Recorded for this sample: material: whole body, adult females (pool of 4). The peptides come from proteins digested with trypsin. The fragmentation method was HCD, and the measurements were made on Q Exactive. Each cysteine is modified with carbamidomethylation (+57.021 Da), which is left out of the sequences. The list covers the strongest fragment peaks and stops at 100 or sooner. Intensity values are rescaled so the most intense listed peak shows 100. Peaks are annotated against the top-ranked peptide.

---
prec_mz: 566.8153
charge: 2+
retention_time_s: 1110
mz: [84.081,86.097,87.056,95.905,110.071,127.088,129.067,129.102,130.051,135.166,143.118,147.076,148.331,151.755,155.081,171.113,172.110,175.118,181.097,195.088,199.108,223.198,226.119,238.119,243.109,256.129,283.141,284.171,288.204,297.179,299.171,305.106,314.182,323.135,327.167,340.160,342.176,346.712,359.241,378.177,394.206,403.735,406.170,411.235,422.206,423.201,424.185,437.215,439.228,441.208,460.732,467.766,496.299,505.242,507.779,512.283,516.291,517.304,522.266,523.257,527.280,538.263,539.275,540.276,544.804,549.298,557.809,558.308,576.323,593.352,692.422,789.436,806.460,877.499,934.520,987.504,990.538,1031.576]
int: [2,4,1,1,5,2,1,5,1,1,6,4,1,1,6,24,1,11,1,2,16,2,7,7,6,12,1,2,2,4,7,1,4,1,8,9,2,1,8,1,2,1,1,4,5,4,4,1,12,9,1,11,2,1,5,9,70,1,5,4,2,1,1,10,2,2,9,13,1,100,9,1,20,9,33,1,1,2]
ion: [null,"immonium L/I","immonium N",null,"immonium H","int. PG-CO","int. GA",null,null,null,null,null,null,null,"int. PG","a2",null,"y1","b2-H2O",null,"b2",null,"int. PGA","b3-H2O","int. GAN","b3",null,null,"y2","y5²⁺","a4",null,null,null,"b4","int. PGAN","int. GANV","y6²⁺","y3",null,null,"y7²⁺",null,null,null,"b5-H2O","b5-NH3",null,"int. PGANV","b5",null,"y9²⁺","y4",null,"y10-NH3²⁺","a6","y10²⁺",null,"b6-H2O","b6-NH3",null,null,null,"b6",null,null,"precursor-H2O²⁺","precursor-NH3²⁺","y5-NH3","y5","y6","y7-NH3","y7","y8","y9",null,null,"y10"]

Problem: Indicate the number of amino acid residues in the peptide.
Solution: The peptide is 11 residues long.

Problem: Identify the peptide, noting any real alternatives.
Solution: TPGANVPHALR
Estimated probability: 99%
Lower-ranked matches: none in contention